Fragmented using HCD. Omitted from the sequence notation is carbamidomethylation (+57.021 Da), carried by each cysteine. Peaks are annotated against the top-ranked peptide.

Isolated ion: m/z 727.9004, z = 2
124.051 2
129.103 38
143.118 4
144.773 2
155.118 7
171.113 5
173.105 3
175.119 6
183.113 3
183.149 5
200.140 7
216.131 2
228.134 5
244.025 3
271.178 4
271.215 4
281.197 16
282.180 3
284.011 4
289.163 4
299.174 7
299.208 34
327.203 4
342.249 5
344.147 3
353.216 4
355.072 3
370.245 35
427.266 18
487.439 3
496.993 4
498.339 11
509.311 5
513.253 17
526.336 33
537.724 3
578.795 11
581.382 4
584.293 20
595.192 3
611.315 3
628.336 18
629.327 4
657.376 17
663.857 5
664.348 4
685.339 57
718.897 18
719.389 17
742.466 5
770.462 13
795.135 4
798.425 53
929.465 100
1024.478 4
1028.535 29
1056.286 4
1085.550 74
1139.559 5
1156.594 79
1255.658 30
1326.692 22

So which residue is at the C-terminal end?
Arginine [R].

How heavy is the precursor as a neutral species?
First m/z − 1.00728, then × 2: 1453.786 Da.

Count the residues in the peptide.
Number of residues: 14.

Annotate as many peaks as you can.
175.119,y1
289.163,y2
513.253,y4
584.293,y5
685.339,y6
798.425,y7
929.465,y8
1028.535,y9
1085.550,y10
1156.594,y11
578.795,y11++
1255.658,y12
628.336,y12++
1326.692,y13
663.857,y13++
200.140,b2
299.208,b3
370.245,b4
427.266,b5
526.336,b6
657.376,b7
770.462,b8
1139.559,y11-NH3
183.113,b2-NH3
281.197,b3-H2O
282.180,b3-NH3
353.216,b4-NH3
509.311,b6-NH3
271.215,a3
342.249,a4
498.339,a6
742.466,a8
718.897,precursor-H2O++
719.389,precursor-NH3++
143.118,int. AV-CO
171.113,int. AV
228.134,int. VAG
299.174,int. AVAG
327.203,int. VAGV

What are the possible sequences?
KAVAGVMITASHNR
Certainty: 99%

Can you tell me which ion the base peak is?
m/z 929.465 represents y8, namely the last 8 residues (MITASHNR), charge 1+.

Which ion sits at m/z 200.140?
Peak at m/z 200.140, assigned b2: the first 2 residues (KA), charge 1+.

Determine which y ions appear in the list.
y1, y2, y4, y5, y6, y7, y8, y9, y10, y11, y12 and y13.